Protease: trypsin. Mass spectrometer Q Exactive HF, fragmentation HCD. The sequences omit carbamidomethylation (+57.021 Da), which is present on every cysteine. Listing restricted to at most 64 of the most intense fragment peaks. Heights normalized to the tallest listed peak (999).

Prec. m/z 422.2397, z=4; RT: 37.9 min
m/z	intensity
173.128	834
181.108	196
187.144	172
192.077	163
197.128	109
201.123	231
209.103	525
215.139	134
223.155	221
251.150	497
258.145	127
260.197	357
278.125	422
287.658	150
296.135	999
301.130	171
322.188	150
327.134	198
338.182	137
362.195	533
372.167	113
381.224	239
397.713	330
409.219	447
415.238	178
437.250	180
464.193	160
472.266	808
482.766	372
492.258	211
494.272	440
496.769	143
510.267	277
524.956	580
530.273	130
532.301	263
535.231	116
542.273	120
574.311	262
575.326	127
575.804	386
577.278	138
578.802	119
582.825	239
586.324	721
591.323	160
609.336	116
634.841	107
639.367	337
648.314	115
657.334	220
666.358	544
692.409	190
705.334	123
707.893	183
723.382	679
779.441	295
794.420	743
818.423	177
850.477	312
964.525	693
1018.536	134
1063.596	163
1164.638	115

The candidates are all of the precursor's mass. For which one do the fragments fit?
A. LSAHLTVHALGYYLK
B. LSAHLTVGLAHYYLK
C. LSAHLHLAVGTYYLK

LSAHLTVGLAHYYLK, candidate B. Matches among the b and y ions: 14 for A, 19 for B and 10 for C.

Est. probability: 99%
Peaks accounted for: 173.13 is a2, 181.11 is int AH-CO, 187.14 is int LT-CO, 197.13 is int LT-H2O, 201.12 is b2, 209.10 is int AH, 215.14 is int LT, 223.16 is int HL-CO, 251.15 is int HL, 258.15 is int TVG, 260.20 is y2, 278.13 is int SAH-H2O, 296.14 is int SAH, 301.13 is int HY, 322.19 is int AHL, 327.13 is int YY, 362.20 is y5++, 372.17 is int AHY, 381.22 is a4, 397.71 is y6++, 409.22 is b4, 464.19 is int HYY, 472.27 is y12+++, 482.77 is y8++, 524.96 is y14+++, 532.30 is y9++, 535.23 is int AHYY, 574.31 is y10-NH3++, 577.28 is int HYYL, 582.83 is y10++, 586.32 is y4, 639.37 is y11++, 707.89 is y12++, 723.38 is y5, 779.44 is b8, 794.42 is y6, 964.53 is y8, 1063.60 is y9, 1164.64 is y10